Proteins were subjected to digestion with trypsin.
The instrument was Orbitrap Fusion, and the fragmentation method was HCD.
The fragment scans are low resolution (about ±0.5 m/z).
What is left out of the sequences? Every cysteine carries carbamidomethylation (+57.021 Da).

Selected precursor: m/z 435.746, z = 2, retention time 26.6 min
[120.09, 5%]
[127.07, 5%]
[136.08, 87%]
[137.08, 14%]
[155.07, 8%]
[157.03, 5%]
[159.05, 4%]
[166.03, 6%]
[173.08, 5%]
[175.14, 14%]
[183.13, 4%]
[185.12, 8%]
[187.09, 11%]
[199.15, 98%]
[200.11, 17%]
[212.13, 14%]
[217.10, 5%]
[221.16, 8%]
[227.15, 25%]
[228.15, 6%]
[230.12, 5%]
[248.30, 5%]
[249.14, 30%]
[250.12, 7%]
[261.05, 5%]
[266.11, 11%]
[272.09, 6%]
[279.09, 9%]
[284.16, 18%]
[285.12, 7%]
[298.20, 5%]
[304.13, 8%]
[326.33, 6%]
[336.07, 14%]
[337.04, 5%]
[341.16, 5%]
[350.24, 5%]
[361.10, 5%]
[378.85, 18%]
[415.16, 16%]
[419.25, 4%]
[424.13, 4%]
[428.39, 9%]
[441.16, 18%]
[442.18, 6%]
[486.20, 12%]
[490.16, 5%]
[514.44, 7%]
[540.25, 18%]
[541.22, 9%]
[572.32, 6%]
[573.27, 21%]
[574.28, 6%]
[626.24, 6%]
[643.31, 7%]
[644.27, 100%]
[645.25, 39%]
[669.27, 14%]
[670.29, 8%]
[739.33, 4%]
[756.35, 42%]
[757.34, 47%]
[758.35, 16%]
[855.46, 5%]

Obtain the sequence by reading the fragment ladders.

Charge 2+ and m/z 435.746 put the neutral mass of the precursor at 869.477 Da.

With water plus a proton (19.018) as the starting point, the y ladder from the C-terminus reads:
y 155.07: +136.05 = a stretch that the mass alone does not identify
y 284.16: +129.09 = E
y 415.16: +131.00 = M
y 486.20: +71.04 = A
y 573.27: +87.07 = S
y 644.27: +71.00 = A
y 757.34: +113.07 = L/I
How far from the last y ion to MH+? 113.14 = L/I

b ions in order from the N-terminus, measured from a proton (1.007):
b2 227.15: +226.14 = possibly E + P, or L/I + L/I
b3 298.20: +71.05 = A

So far the sequence reads LLASAME[gap 136.05], with masses in place of the unread parts. L is written for L/I.

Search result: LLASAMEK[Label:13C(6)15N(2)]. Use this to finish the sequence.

Gap 136.05 -> K[Label:13C(6)15N(2)] (136.109)
Calculated mass 869.477 Da; observed 869.477 Da.

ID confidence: near certain, 99%
Identified fragments: {"155.07": "y1", "199.15": "a2", "227.15": "b2", "266.11": "y2-H2O", "284.16": "y2", "298.20": "b3", "415.16": "y3", "486.20": "y4", "573.27": "y5", "574.28": "y5 isotope", "626.24": "y6-H2O", "644.27": "y6", "645.25": "y6 isotope", "739.33": "y7-H2O", "757.34": "y7", "758.35": "y7 isotope"}